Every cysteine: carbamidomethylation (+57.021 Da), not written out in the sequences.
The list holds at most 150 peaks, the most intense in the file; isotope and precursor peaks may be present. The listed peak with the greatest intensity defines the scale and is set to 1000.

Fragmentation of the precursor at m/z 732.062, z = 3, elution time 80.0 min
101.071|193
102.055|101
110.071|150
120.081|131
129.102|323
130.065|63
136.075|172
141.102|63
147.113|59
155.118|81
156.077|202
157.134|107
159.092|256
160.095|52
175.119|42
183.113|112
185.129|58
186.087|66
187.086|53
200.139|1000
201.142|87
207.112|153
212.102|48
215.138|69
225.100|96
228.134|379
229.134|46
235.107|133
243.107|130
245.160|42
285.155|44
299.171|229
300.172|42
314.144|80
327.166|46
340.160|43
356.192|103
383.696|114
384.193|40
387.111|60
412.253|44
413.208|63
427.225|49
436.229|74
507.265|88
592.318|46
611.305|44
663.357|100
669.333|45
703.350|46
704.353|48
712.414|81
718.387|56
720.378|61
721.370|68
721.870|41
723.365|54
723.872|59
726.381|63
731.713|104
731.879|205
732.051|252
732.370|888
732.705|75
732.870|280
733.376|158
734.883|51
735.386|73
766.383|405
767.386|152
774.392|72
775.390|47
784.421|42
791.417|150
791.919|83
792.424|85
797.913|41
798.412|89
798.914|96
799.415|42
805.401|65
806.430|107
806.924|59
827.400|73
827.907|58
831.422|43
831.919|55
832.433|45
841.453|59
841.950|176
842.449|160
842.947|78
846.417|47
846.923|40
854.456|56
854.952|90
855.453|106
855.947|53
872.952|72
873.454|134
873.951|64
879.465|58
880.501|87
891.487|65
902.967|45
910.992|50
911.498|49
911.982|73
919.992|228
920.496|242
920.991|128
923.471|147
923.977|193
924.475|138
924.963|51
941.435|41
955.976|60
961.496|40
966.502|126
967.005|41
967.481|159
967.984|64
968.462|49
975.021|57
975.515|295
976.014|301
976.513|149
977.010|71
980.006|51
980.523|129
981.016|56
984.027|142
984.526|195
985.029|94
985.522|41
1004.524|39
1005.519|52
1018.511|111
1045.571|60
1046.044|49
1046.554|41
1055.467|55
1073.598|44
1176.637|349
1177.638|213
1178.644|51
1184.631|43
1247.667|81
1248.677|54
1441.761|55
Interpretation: NIQGVAGLGHAPISLPNQLASH
Match probability: 0.99
Other possibilities: n/a
Calculated mass: 2193.1654 Da
Intensity explained: 47%
Cleavages seen: 16 of 21
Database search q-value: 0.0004
Neutral mass: 2193.164 Da
Annotated peaks: 200.139 is a(2), 766.383 is y(7), 228.134 is b(2), 1176.637 is y(11), 976.014 is y(20)-NH3²⁺ M+1, 975.515 is y(20)-NH3²⁺, 920.496 is y(19)²⁺ M+1, 299.171 is internal-IQG, 919.992 is y(19)²⁺, 1177.638 is y(11) M+1, 156.077 is y(1), 984.526 is y(20)²⁺ M+1, 101.071 is immonium Q, 841.950 is y(17)²⁺, 842.449 is y(17)²⁺ M+1, 767.386 is y(7) M+1, 110.071 is immonium H, 976.513 is y(20)-NH3²⁺ M+2, 984.027 is y(20)²⁺, 243.107 is y(2), 920.991 is y(19)²⁺ M+2, 966.502 is y(9), 383.696 is y(7)²⁺, 806.430 is y(16)²⁺, 157.134 is internal-LA-CO, 356.192 is b(3), 225.100 is y(2)-H2O, 985.029 is y(20)²⁺ M+2, 201.142 is a(2) M+1, 1247.667 is y(12), 314.144 is y(3), 842.947 is y(17)²⁺ M+2, 977.010 is y(20)-NH3²⁺ M+3, 721.370 is y(14)²⁺, 186.087 is internal-QG, 891.487 is y(18)²⁺, 413.208 is b(4), 726.381 is prec-NH3³⁺, 185.129 is internal-LA, 879.465 is y(8), 975.021 is y(20)-H2O²⁺, 1441.761 is y(14), 1248.677 is y(12) M+1, 1178.644 is y(11) M+2, 910.992 is y(19)-H2O²⁺, 911.498 is y(19)-H2O²⁺ M+1, 427.225 is y(4), 212.102 is internal-PN, 669.333 is y(6), 285.155 is internal-QGV, 340.160 is internal-PNQ, 300.172 is internal-IQG M+1, 985.522 is y(20)²⁺ M+3, 797.913 is y(16)-NH3²⁺, 721.870 is y(14)²⁺ M+1, 384.193 is y(7)²⁺ M+1

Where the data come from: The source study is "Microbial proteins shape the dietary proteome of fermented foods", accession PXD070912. Recorded for this sample: material: tempeh; extract: SDS lysate, S-Trap tryptic peptides. Peptides were generated by digestion with trypsin. Data were collected with HCD fragmentation on Orbitrap Exploris 480.